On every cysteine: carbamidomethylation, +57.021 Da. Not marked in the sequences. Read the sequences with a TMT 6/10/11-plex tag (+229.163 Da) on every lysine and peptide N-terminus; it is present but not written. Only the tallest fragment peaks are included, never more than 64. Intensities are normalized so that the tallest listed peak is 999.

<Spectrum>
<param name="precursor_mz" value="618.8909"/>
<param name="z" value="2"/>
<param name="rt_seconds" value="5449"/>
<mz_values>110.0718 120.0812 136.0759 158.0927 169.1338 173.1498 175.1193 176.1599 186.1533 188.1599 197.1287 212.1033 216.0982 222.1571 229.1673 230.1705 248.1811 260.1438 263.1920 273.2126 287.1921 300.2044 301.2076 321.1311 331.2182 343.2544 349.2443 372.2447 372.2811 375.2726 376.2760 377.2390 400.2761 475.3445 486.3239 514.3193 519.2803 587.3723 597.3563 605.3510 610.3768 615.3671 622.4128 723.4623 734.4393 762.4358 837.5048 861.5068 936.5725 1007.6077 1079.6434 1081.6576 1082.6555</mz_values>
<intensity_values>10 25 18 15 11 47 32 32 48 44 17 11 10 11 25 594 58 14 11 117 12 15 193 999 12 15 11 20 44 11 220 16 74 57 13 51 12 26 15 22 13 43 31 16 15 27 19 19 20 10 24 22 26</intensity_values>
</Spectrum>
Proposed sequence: AVNTFVK, confident
Elemental formula: C52[13C]8H99N11[15N]2O14 | Precursor error: +2.3 ppm | Bond coverage: 6 of 6 | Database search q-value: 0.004 | Protein match: Adaptor protein 2 beta subunit 1 (AP2B1, R1DKK4) | Protein positions: 107-113 | Taxon: Emiliania huxleyi | Neutral mass: 1235.767 Da | Specificity: one end was not made by the enzyme | Residues the ladder does not order: none
Matched peaks: 376.2760 = y1, 475.3445 = y2, 622.4128 = y3, 723.4623 = y4, 837.5048 = y5, 936.5725 = y6, 301.2076 = b1, 400.2761 = b2, 514.3193 = b3, 615.3671 = b4, 762.4358 = b5, 861.5068 = b6, 597.3563 = b4-H2O, 273.2126 = a1, 372.2811 = a2, 486.3239 = a3, 587.3723 = a4, 734.4393 = a5, 610.3768 = parent-NH3(2+), 120.0812 = Imm-F, 230.1705 = tag ion

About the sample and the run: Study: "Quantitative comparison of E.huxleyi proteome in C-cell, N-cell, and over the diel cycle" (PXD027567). Derived from Emiliania huxleyi. Proteins were digested with trypsin. MS2 spectra: HCD, acquired on Q Exactive HF.